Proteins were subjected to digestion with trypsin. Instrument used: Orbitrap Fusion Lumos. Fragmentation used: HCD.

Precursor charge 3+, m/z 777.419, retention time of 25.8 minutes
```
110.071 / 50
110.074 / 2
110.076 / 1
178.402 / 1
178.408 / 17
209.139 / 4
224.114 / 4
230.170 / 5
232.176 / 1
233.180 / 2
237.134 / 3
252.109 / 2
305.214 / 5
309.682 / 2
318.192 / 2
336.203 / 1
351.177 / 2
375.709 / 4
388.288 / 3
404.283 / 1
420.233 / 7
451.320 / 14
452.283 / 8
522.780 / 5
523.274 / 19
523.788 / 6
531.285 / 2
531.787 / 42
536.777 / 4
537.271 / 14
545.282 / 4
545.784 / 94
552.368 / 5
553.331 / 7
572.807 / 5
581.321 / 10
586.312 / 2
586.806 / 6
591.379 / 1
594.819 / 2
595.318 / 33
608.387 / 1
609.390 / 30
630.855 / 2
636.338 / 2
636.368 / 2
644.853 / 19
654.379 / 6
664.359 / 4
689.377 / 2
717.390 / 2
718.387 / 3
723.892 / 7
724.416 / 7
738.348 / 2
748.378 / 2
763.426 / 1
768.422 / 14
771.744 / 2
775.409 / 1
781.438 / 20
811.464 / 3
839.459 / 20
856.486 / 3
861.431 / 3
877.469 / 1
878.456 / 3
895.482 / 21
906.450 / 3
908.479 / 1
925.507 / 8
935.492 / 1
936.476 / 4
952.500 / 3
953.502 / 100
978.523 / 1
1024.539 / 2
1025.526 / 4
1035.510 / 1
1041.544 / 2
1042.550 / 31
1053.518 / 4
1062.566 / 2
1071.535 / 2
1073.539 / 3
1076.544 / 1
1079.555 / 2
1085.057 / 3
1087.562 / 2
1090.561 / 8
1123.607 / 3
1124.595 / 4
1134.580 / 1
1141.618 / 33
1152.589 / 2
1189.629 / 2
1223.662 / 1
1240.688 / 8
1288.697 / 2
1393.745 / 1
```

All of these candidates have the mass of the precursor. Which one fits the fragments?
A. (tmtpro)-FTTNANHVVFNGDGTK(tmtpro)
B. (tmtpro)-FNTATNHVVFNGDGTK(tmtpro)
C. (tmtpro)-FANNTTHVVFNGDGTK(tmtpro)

A. Matched b and y ions stand at 25 for A, 22 for B and 21 for C.

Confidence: firm
Peaks accounted for: [(110.071, "immonium H"), (209.139, "internal HV-CO"), (224.114, "internal NH-CO"), (237.134, "internal HV"), (252.109, "internal NH"), (305.214, "intact tag"), (336.203, "internal HVV"), (351.177, "internal NHV"), (451.320, "y1"), (452.283, "b1"), (536.777, "b7-H2O 2+"), (537.271, "b7-NH3 2+"), (545.784, "b7 2+"), (552.368, "y2"), (553.331, "b2"), (586.312, "b8-H2O 2+"), (586.806, "b8-NH3 2+"), (591.379, "y3-H2O"), (595.318, "b8 2+"), (609.390, "y3"), (636.338, "b9-NH3 2+"), (636.368, "b3-H2O"), (644.853, "b9 2+"), (654.379, "b3"), (689.377, "y10 2+"), (718.387, "b10 2+"), (724.416, "y4"), (763.426, "y5-H2O"), (768.422, "b4"), (771.744, "precursor-NH3 3+"), (775.409, "b11 2+"), (781.438, "y5"), (811.464, "a5"), (839.459, "b5"), (861.431, "b13 2+"), (877.469, "y6-H2O"), (878.456, "y6-NH3"), (895.482, "y6"), (925.507, "a6"), (935.492, "b6-H2O"), (936.476, "b6-NH3"), (953.502, "b6"), (1024.539, "y7-H2O"), (1025.526, "y7-NH3"), (1042.550, "y7"), (1062.566, "a7"), (1073.539, "b7-NH3"), (1090.561, "b7"), (1123.607, "y8-H2O"), (1124.595, "y8-NH3"), (1141.618, "y8"), (1189.629, "b8"), (1223.662, "y9-NH3"), (1240.688, "y9"), (1288.697, "b9")]